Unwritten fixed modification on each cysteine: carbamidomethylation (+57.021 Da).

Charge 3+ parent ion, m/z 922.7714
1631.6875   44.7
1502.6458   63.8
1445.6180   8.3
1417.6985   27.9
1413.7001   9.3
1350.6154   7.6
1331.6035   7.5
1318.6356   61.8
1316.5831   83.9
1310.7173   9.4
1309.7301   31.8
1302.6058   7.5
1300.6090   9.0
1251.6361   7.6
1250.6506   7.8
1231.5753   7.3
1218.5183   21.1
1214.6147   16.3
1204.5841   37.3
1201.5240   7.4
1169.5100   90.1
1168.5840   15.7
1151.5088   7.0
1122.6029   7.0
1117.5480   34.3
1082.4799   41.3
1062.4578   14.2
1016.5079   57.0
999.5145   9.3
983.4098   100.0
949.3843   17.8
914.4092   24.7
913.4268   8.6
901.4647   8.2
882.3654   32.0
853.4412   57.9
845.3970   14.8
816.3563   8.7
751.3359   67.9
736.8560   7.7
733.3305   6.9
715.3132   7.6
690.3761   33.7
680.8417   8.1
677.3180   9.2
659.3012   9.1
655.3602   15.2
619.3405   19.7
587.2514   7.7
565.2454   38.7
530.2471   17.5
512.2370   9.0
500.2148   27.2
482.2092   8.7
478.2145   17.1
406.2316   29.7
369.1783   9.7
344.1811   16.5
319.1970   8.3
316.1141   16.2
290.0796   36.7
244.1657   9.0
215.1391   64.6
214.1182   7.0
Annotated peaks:
y3 +ATK 319.1970
y4 +S 406.2316
y6 +NV 619.3405
y7 +A 690.3761
y8 +Y 853.4412
y9 +Y 1016.5079
y10 +T 1117.5480
y11 +S 1204.5841
y12 +N 1318.6356
y13 +V 1417.6985
b2 +EC 290.0796
b4 +PL 500.2148
b5 +S 587.2514
b6 +Q 715.3132
b8 +SM[Oxidation] 949.3843
b9 +I 1062.4578
y12-H2O 1300.6090
b4-H2O 482.2092
b11-H2O 1218.5183
b12-H2O 1331.6035
Top hit: ECPLSQSM[Oxidation]ISSIVNSTYYANVSATK
Match confidence: 99%
Modifications: oxidation on M8; Molecular formula: C117H188N30O43S2; Calculated mass: 2765.2888 Da; Precursor error: +1.3 ppm; Matched intensity: 34%; Cleavages seen: 16 of 24; Measured neutral mass: 2765.292 Da; Residues the ladder does not order: E1-C2, P3-L4, S7-M8, S10-I12, N20-V21, A23-K25

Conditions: The analysed material came from Homo sapiens. Sample details: strain: U2OS; treatment: untreated; time: 0 h; extract: His10-SUMO-2 conjugate purification (denaturing). Cleaved with trypsin. Peptide fragmentation: HCD.